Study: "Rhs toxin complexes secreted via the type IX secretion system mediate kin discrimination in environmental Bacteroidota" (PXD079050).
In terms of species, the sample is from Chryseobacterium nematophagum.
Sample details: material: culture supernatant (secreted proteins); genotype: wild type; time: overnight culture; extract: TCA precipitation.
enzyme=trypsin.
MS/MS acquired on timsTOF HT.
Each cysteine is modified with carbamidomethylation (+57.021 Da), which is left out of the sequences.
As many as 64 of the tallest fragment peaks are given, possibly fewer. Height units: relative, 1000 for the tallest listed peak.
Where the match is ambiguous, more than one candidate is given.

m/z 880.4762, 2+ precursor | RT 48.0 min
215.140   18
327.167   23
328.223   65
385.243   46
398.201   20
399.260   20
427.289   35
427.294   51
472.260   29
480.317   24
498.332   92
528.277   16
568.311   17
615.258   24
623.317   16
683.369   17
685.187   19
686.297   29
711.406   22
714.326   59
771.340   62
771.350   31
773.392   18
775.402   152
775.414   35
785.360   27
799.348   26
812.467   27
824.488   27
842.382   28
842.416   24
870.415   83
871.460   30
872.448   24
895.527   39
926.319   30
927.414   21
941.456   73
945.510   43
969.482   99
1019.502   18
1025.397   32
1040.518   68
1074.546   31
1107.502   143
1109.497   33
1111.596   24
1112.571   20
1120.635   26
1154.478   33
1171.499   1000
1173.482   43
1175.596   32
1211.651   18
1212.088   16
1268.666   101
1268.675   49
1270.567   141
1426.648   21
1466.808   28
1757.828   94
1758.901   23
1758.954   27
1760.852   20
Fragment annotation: 775.402: y7, 945.510: y9 +GI, 1074.546: y10 +E, 1175.596: y11 +T, 472.260: b4, 872.448: b8, 711.406: y7-CH4SO, 824.488: y8-CH4SO, 1111.596: y11-CH4SO, 871.460: precursor-H2O²⁺
Suggested sequence: VIVCITEGIPVADM(ox)VK
Match probability: 90%
PTMs: oxidation on M14; Monoisotopic mass: 1758.9260 Da; Error: +6.7 ppm; Intensity explained: 12%; Cleavages seen: 6 of 15; Source protein: Succinate--CoA ligase [ADP-forming] subunit alpha (sucD, A0A3M7LBH3); Location: 92-107; Protein's organism: Chryseobacterium nematophagum; Measured neutral mass: 1758.938 Da; Residues the ladder does not order: V1-C4, P10-K16